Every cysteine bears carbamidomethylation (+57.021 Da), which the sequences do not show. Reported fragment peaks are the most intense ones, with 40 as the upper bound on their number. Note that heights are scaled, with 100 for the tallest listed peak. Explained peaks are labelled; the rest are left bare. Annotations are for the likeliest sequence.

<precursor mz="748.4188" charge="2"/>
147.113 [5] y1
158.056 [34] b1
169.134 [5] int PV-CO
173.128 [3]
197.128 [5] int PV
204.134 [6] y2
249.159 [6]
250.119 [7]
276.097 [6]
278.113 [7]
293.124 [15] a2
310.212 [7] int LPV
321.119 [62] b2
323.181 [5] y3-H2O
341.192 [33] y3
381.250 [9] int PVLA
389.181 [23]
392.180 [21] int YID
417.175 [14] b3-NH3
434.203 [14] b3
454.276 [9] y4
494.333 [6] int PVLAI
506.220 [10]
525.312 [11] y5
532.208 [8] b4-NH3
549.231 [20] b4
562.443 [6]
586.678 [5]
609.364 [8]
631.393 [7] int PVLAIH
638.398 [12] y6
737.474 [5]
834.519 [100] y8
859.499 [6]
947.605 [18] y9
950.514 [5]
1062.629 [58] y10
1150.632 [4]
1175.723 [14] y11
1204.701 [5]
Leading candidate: (carb)-NYIDLPVLAIHGK [99%]
Calculated monoisotopic mass: 1494.8195 Da | Error: +2.4 ppm | Explained intensity: 83% | Organism: Homo sapiens | Observed mass: 1494.823 Da | Stretches of unproven order: P6-V7

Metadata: Source organism: Homo sapiens. The sample: strain: NB4; material: cells; medium: RPMI-1640; method: label-free nanoLC-MS/MS, Q Exactive, Top10 HCD. The method of fragmentation was HCD.